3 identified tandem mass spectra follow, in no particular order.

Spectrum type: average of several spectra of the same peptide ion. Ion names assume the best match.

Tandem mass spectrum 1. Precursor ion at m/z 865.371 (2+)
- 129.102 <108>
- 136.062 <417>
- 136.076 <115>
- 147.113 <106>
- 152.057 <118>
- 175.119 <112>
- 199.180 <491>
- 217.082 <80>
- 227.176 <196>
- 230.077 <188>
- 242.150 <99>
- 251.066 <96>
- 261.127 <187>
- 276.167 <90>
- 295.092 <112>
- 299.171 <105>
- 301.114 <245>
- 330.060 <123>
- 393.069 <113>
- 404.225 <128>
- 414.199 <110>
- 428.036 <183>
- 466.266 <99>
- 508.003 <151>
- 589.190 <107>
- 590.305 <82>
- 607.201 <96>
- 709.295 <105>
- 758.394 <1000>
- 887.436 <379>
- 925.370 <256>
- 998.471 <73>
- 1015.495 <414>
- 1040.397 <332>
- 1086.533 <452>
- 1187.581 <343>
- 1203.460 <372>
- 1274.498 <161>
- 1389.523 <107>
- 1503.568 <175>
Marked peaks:
129.10  y(1)-H2O
136.08  imm(Y)
147.11  y(1)
199.18  a(2)
227.18  b(2)
301.11  internal NDA
414.20  internal INDA
466.27  y(4)
709.30  y(5)
925.37  y(7)
1040.40  y(8)
1203.46  y(9)
1274.50  y(10)
1389.52  y(11)
1503.57  y(12)
Proposed peptide: LINDAYDSEY(ph)FATK
Estimated confidence: 0.99
Calculated mass: 1728.7284 Da
Protein match: Glycerol kinase (glpK, P0A6F3)
Protein positions: 323-336

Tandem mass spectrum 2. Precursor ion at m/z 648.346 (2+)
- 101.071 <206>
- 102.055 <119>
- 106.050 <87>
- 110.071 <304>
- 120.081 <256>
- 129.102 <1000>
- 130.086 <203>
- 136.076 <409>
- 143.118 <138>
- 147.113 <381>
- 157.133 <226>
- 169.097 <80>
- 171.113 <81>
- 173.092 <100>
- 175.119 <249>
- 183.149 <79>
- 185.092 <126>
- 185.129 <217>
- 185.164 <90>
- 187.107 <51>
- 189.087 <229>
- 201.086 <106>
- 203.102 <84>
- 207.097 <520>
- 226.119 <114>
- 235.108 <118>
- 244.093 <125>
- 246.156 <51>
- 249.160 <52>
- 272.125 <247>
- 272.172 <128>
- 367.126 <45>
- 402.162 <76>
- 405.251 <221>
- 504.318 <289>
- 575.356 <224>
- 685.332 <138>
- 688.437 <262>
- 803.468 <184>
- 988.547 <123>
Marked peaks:
101.07  imm(Q)
106.05  y(1)
136.08  imm(Y)
189.09  y(2)-H2O
207.10  y(2)
402.16  internal DQGT
405.25  b(3)
504.32  b(4)
575.36  b(5)
688.44  b(6)
803.47  b(7)
988.55  b(9)
Proposed peptide: KYIVALDQGTTS
Estimated confidence: 0.99
Calculated mass: 1294.6769 Da
Protein match: Glycerol kinase (glpK, P0A6F3)
Protein positions: 5-16

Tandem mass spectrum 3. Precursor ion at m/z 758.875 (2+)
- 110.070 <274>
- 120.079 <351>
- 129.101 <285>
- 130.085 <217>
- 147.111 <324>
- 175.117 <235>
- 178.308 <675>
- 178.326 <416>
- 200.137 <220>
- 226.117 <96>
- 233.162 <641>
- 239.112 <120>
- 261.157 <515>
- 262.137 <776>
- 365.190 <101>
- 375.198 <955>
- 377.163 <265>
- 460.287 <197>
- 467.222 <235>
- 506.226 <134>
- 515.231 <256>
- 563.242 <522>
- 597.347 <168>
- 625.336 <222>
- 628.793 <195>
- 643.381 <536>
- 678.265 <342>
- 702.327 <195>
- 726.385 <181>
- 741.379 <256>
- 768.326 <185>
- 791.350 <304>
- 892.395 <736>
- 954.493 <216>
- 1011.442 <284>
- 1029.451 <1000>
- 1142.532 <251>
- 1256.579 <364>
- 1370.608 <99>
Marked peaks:
110.07  imm(H)
120.08  imm(F)
129.10  y(1)-H2O
130.09  y(1)-NH3
147.11  y(1)
233.16  a(2)
239.11  internal HT
261.16  b(2)
262.14  y(2)
365.19  internal NIH
375.20  b(3)
377.16  y(3)
467.22  internal HTLD
506.23  y(8)-H2O²⁺
515.23  y(8)²⁺
563.24  y(4)
597.35  a(5)
625.34  b(5)
628.79  y(10)²⁺
678.27  y(5)
702.33  y(11)²⁺
726.39  b(6)
791.35  y(6)
892.40  y(7)
954.49  b(8)
1011.44  y(8)-H2O
1029.45  y(8)
1142.53  y(9)
1256.58  y(10)
Proposed peptide: LFNIHTLDWDDK
Estimated confidence: 0.99
Calculated mass: 1515.7358 Da
Protein match: Glycerol kinase (glpK, P0A6F3)
Protein positions: 192-203

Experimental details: Sample origin: Escherichia coli. Note that fragmentation was by HCD.